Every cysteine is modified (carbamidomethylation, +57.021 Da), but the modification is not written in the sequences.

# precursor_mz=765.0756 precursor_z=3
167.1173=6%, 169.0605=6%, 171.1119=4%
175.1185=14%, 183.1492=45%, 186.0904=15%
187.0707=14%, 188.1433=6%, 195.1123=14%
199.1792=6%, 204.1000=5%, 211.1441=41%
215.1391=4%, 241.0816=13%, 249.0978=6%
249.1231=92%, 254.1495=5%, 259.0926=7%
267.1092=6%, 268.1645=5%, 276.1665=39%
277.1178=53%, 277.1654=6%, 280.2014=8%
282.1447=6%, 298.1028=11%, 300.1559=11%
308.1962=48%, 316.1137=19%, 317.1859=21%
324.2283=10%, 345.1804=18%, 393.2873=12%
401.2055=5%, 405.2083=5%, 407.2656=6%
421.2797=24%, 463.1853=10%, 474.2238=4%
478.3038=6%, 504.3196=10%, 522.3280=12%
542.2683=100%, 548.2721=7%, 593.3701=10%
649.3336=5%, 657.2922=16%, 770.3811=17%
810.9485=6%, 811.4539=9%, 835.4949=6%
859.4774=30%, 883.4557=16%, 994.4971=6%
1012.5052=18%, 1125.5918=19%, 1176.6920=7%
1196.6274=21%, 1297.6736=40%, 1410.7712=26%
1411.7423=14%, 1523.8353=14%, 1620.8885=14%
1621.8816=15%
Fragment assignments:
175.1185,y1 +R
276.1665,y2 +T
405.2083,y3 +E
542.2683,y4 +H
657.2922,y5 +D
1012.5052,y8 +ELL
1125.5918,y9 +L
1196.6274,y10 +A
1297.6736,y11 +T
649.3336,y11 2+
1620.8885,y14 +PIL
810.9485,y14 2+
859.4774,y15 2+ +P
277.1178,b2 +FE
463.1853,b4 +EG
883.4557,b8
1523.8353,b14
994.4971,y8-H2O
249.1231,a2
167.1173,internal PP-CO
169.0605,internal EG-H2O
171.1119,internal GL
183.1492,internal LP-CO
187.0707,internal EG
195.1123,internal PP
211.1441,internal LP
215.1391,internal LT
241.0816,internal EE-H2O
249.0978,internal HE-H2O
259.0926,internal EE
267.1092,internal HE
268.1645,internal GLP
282.1447,internal EGL-H2O
298.1028,internal EEG-H2O
300.1559,internal EGL
308.1962,internal LPP
316.1137,internal EEG
324.2283,internal PIL
421.2797,internal LPPI
522.3280,internal PPILT
811.4539,y14 2+ isotope
1621.8816,y14 isotope
Proposed sequence: FEEGLPPILTALELLDHETR, confident, 99%
Mods: none
Matched intensity: 80%
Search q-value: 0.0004
Measured neutral mass: 2292.205 Da
Residues the ladder does not order: F1-E2, E3-G4, P7-I8, E13-L14

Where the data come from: Digestion of the proteins employed trypsin. How were the ions fragmented? By HCD.